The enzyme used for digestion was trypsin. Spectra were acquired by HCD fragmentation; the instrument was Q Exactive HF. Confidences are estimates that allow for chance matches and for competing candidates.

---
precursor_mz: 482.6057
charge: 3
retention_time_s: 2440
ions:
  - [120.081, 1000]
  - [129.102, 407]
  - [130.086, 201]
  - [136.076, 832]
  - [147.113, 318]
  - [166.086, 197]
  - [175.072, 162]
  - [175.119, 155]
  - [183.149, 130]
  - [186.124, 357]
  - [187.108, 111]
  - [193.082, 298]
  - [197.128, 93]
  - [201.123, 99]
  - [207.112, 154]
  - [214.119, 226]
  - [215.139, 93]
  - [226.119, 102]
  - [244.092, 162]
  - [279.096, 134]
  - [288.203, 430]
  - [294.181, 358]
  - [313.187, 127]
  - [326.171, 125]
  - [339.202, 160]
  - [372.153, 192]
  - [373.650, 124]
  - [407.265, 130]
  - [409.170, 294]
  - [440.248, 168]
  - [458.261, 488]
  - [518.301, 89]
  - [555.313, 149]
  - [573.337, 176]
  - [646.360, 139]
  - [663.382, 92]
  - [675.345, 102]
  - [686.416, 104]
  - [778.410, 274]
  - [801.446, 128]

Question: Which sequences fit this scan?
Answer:
1) N[Deamidated]KLTPLDQQLFK (strong)

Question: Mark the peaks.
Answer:
- y1+, 147.113
- y2+, 294.181
- y3+, 407.265
- y5+, 663.382
- y6+, 778.410
- b4+, 458.261
- b5+, 555.313
- y1-H2O+, 129.102
- y1-NH3+, 130.086
- y4-NH3+, 518.301
- y5-NH3+, 646.360
- b2-H2O+, 226.119
- b3-H2O+, 339.202
- b4-H2O+, 440.248
- int LT-H2O, 197.128
- int LT, 215.139
- int DQ, 244.092
- int PLD, 326.171
- int DQQ, 372.153
- immonium F, 120.081